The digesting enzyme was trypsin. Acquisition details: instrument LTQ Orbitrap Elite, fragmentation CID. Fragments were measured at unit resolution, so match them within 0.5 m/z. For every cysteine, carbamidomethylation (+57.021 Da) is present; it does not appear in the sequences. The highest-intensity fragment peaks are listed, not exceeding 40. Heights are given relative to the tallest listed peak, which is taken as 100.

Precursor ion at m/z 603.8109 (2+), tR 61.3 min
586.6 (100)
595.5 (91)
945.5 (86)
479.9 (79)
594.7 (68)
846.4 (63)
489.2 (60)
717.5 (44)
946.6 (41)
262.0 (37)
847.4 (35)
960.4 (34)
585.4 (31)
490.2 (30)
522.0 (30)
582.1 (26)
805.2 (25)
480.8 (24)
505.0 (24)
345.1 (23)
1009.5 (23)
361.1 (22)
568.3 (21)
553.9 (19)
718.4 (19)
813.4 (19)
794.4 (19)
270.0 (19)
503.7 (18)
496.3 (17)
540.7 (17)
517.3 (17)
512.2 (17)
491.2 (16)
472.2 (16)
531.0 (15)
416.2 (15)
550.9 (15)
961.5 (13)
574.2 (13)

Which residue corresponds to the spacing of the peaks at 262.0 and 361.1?
The observed gap, 99.1, agrees with the residue mass of valine (V), 99.1.

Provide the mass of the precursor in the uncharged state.
Multiplying (m/z − 1.00728) by 2 gives a neutral mass of 1205.607 Da.

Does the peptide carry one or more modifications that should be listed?
No modification to report.

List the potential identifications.
TCVEISTAGLR, very strong

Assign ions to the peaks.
{"b2": 262.0, "y2-H2O": 270.0, "y3": 345.1, "b3": 361.1, "y4": 416.2, "b4-H2O": 472.2, "y5": 517.3, "precursor-H2O++": 594.7, "y7": 717.5, "y7 iso1": 718.4, "y8": 846.4, "y8 iso1": 847.4, "y9": 945.5, "y9 iso1": 946.6}

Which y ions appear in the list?
y3, y4, y5, y7, y8 and y9.

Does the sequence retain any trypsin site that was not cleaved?
None were missed.

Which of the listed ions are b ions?
b2 and b3.

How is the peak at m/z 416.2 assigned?
m/z 416.2 is assigned as y4, that is, the last 4 residues (AGLR), charge 1+.